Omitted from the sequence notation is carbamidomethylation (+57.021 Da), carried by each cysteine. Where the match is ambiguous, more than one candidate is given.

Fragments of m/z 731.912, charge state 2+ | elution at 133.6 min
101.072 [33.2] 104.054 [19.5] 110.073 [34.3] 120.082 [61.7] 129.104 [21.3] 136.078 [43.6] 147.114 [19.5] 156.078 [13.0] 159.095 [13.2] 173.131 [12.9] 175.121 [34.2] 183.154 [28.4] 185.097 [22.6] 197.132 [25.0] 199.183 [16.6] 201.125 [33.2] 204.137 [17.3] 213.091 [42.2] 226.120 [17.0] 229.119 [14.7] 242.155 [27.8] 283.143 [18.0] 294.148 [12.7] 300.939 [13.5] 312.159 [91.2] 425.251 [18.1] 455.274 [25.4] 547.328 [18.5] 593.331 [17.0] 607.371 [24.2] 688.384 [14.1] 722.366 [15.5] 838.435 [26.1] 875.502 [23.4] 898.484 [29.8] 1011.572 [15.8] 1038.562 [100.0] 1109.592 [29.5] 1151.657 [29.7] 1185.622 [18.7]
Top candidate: DPVIYSLQVMLGK (high)
Modifications: none
Formula: C67H111N15O19S
Backbone bonds with an ion: 7 of 12
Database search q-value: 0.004
Taxon: Homo sapiens
Measured neutral mass: 1461.809 Da
Cleavage: one end was not made by the enzyme
Annotated peaks: 147.11: y1, 204.14: y2, 547.33: y5, 875.50: y8, 1038.56: y9, 1151.66: y10, 213.09: b2, 312.16: b3, 129.10: y1-H2O, 294.15: b3-H2O, 898.48: b8-H2O, 185.10: a2, 173.13: internal SL-CO, 201.13: internal SL, 101.07: imm Q, 104.05: imm M, 136.08: imm Y

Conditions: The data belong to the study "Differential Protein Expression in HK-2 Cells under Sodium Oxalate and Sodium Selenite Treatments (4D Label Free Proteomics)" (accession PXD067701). Origin (species): Homo sapiens. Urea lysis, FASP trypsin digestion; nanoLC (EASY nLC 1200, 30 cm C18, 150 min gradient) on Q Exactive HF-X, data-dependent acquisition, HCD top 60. Conditions of this sample: strain: HK-2; material: cells. The proteins underwent trypsin digestion. Fragmentation by HCD.